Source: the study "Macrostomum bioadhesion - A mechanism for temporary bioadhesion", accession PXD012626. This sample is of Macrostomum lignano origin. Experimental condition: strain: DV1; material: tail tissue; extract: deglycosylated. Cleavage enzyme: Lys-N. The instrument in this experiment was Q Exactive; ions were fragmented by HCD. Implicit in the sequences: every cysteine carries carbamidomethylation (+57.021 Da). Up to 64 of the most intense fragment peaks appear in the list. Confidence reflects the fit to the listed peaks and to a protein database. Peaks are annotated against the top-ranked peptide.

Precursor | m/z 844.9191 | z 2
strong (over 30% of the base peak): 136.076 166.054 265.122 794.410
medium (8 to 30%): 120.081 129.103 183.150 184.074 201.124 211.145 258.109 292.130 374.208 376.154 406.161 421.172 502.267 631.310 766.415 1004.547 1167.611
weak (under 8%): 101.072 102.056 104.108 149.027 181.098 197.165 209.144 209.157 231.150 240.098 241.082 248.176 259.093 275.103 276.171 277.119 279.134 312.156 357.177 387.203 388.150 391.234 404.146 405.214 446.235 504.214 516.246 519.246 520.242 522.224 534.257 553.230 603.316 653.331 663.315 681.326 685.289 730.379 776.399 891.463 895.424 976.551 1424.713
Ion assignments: 101.072 -> immonium Q, 102.056 -> immonium E, 120.081 -> immonium F, 136.076 -> immonium Y, 166.054 -> y_1, 183.150 -> int LP-CO, 201.124 -> y_2-CH4SO, 211.145 -> int LP, 240.098 -> int QE-H2O, 241.082 -> int EE-H2O, 248.176 -> a_2, 258.109 -> int QE, 259.093 -> int EE, 265.122 -> y_2, 276.171 -> b_2, 277.119 -> int FE, 292.130 -> int YQ, 357.177 -> int QEV, 374.208 -> int PIY, 376.154 -> y_3-H2O, 387.203 -> b_3-H2O, 388.150 -> int FEE-H2O, 405.214 -> b_3, 406.161 -> int FEE, 421.172 -> int YQE, 446.235 -> b_7++, 502.267 -> int PIYQ, 504.214 -> y_4-H2O, 516.246 -> b_4-H2O, 519.246 -> int EEFL, 520.242 -> int YQEV, 522.224 -> y_4, 534.257 -> b_4, 553.230 -> int FEEF, 631.310 -> int PIYQE, 653.331 -> a_5, 663.315 -> b_5-H2O, 681.326 -> b_5, 685.289 -> y_5, 730.379 -> int PIYQEV, 766.415 -> a_6, 776.399 -> b_6-H2O, 794.410 -> b_6, 891.463 -> b_7, 895.424 -> y_7, 976.551 -> a_8, 1004.547 -> b_8, 1167.611 -> b_9, 1424.713 -> b_11
Peptide candidates:
- KFEEFLPIYQEVM(+15.99)	firm, 99%
Calculated mass: 1687.8167 Da
Precursor error: +4.1 ppm
Matched intensity: 87%
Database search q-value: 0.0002
Order not shown by the fragments: K1-F2, Q10-E11